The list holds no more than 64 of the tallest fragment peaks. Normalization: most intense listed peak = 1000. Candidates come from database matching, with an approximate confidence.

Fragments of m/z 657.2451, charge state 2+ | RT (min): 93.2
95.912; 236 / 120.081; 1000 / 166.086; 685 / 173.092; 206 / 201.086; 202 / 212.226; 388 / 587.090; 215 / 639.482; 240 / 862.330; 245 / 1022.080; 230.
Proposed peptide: AEATEDDDWDF (prob. 0.60)
Measured neutral mass: 1312.476 Da
Assignments: 120.081: immonium F, 166.086: y(1)+, 173.092: a(2)+, 201.086: b(2)+

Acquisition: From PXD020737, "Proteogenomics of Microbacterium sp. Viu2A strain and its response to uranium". This one is from Microbacterium sp. Sample details: strain: Viu2A. Protein cleavage by trypsin. The mass spectrometer was Q Exactive HF.